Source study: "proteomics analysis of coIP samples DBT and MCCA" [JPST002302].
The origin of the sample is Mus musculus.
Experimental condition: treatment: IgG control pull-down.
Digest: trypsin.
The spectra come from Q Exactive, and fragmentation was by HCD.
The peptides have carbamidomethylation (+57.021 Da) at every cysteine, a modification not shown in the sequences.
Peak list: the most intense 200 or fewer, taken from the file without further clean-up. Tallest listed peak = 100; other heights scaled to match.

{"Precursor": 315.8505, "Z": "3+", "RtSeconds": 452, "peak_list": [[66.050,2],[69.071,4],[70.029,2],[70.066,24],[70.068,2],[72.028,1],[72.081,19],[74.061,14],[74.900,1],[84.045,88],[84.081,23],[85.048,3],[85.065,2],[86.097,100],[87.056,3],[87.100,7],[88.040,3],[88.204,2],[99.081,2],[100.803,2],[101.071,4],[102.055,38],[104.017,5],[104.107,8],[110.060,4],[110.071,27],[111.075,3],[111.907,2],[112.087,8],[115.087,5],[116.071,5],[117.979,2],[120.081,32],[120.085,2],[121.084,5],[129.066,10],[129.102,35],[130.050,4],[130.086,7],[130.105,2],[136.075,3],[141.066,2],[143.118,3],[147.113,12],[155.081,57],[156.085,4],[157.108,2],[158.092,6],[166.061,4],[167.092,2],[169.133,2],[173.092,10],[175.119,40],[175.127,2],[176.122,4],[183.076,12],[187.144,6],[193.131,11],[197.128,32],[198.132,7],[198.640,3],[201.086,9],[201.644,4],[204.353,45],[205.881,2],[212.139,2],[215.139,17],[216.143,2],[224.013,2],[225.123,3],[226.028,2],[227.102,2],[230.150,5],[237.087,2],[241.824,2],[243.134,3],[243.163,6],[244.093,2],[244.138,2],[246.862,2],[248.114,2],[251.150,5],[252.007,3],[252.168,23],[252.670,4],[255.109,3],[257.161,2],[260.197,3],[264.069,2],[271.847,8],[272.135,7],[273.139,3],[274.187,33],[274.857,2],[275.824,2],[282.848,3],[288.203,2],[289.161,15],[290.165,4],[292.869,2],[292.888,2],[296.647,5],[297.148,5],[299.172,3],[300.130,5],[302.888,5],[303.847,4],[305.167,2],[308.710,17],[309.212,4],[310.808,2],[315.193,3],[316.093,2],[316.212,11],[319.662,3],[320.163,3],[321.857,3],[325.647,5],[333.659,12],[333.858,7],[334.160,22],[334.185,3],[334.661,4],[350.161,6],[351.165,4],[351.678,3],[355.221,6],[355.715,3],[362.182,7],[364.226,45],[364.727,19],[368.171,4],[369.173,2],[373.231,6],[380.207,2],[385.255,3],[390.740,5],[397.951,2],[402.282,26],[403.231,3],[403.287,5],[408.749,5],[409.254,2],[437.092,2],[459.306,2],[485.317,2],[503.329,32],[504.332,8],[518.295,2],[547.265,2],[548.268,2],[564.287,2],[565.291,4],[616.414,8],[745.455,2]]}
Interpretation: EAELTKVR
Match confidence: confident
Modified residues: none
Elemental formula: C40H72N12O14
Precursor error: +0.6 ppm
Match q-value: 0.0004
Protein: Myosin-9 (Myh9, Q8VDD5)
Protein positions: 851-858
Neutral mass: 944.530 Da
Peaks accounted for:
* 72.081 = V immonium
* 74.061 = T immonium
* 84.045 = E-H2O immonium
* 84.081 = K-NH3 immonium
* 85.048 = E-H2O immonium isotope
* 86.097 = L/I immonium
* 87.100 = L/I immonium isotope
* 102.055 = a1
* 112.087 = R-NH3 immonium
* 157.108 = y1-H2O
* 158.092 = y1-NH3
* 173.092 = a2
* 175.119 = y1
* 176.122 = y1 isotope
* 183.076 = b2-H2O
* 193.131 = y3-NH3^2
* 201.086 = b2
* 201.644 = y3^2
* 243.163 = y4-H2O^2
* 252.168 = y4^2
* 252.670 = y4^2 isotope
* 257.161 = y2-NH3
* 274.187 = y2
* 308.710 = y5^2
* 309.212 = y5^2 isotope
* 364.226 = y6-H2O^2
* 364.727 = y6-H2O^2 isotope
* 373.231 = y6^2
* 385.255 = y3-NH3
* 402.282 = y3
* 403.287 = y3 isotope
* 408.749 = y7^2
* 409.254 = y7^2 isotope
* 485.317 = y4-H2O
* 503.329 = y4
* 504.332 = y4 isotope
* 616.414 = y5
* 745.455 = y6